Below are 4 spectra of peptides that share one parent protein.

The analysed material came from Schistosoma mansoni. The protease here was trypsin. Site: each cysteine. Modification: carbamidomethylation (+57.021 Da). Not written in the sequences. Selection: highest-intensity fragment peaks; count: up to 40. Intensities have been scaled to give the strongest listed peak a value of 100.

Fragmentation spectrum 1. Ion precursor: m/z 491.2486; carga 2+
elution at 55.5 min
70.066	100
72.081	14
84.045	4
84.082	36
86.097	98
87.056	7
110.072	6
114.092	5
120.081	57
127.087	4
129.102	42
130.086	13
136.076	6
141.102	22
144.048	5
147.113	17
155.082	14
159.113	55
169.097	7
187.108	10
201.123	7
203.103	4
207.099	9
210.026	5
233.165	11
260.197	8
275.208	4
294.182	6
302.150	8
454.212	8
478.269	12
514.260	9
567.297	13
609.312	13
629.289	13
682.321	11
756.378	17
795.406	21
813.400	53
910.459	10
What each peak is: 147.113 is y1 +K, 260.197 is y2 +L, 478.269 is y4 +SM, 609.312 is y5 +M, 756.378 is y6 +F, 813.400 is y7 +G, 910.459 is y8 +P, 169.097 is b2 +AP, 129.102 is y1-H2O, 130.086 is y1-NH3, 141.102 is a2, 127.087 is PG-CO internal, 155.082 is PG internal, 302.150 is PGF internal, 70.066 is immonium P, 84.082 is immonium K-NH3, 86.097 is immonium L/I, 120.081 is immonium F
Possible identities:
* APGFMSMLK	confident

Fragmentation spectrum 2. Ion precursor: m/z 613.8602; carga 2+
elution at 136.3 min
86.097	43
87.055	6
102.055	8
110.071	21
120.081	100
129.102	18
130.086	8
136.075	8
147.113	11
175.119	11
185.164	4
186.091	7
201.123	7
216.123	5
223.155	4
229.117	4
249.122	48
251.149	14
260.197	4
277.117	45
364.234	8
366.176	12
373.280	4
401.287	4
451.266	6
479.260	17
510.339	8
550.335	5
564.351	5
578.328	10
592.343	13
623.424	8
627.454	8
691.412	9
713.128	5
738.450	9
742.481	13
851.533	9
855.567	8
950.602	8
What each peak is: 147.113 is y1 +K, 260.197 is y2 +L, 373.280 is y3 +L, 510.339 is y4 +H, 623.424 is y5 +L, 738.450 is y6 +D, 851.533 is y7 +L, 950.602 is y8 +V, 277.117 is b2 +FE, 129.102 is y1-H2O, 130.086 is y1-NH3, 249.122 is a2, 201.123 is EV-CO internal, 223.155 is LH-CO internal, 229.117 is EV internal, 251.149 is LH internal, 364.234 is LHL internal, 366.176 is DLH internal, 479.260 is LDLH internal, 86.097 is immonium L/I, 102.055 is immonium E, 110.071 is immonium H, 120.081 is immonium F
Possible identities:
* FEVLDLHLLK	confident

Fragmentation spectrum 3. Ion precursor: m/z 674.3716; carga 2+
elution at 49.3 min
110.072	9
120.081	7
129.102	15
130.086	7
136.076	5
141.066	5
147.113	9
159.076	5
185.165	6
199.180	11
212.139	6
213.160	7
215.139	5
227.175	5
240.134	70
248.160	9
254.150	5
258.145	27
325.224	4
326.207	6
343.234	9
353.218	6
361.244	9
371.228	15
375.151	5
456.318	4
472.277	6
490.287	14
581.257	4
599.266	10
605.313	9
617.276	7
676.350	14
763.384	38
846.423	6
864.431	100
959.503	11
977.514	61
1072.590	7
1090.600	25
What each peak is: 147.113 is y1 +K, 248.160 is y2 +T, 361.244 is y3 +L, 490.287 is y4 +E, 605.313 is y5 +D, 676.350 is y6 +A, 763.384 is y7 +S, 864.431 is y8 +T, 977.514 is y9 +L, 1090.600 is y10 +L, 159.076 is b2 +GT, 258.145 is b3 +V, 371.228 is b4 +L, 129.102 is y1-H2O, 130.086 is y1-NH3, 343.234 is y3-H2O, 472.277 is y4-H2O, 846.423 is y8-H2O, 959.503 is y9-H2O, 1072.590 is y10-H2O, 141.066 is b2-H2O, 240.134 is b3-H2O, 353.218 is b4-H2O, 185.165 is VL-CO internal, 199.180 is LL-CO internal, 213.160 is VL internal, 215.139 is LT internal, 227.175 is LL internal, 375.151 is TSAD internal
Possible identities:
* GTVLLTSADELTK	confident

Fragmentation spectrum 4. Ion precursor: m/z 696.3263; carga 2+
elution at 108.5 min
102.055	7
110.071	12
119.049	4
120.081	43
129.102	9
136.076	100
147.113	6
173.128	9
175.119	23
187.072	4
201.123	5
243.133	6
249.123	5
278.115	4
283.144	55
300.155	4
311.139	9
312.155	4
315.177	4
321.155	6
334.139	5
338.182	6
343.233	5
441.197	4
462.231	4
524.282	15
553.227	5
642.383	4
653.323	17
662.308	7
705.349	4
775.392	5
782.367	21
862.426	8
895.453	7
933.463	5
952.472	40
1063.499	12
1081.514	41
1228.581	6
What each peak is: 175.119 is y1 +R, 338.182 is y2 +Y, 524.282 is y4 +SV, 653.323 is y5 +E, 782.367 is y6 +E, 895.453 is y7 +L, 952.472 is y8 +G, 1081.514 is y9 +E, 1228.581 is y10 +F, 311.139 is b2 +YF, 321.155 is y2-NH3, 1063.499 is y9-H2O, 283.144 is a2, 187.072 is EG internal, 243.133 is LE internal, 300.155 is EGL internal, 334.139 is FEG internal, 102.055 is immonium E, 120.081 is immonium F, 136.076 is immonium Y
Possible identities:
* YFEGLEESVYR	confident

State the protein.
T-complex protein 1 subunit theta (G4VPS5).

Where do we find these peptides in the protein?
APGFMSMLK (8-16), YFEGLEESVYR (21-31), GTVLLTSADELTK (255-267), FEVLDLHLLK (496-505).

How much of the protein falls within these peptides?
Of 545 residues, they cover 43 (8%).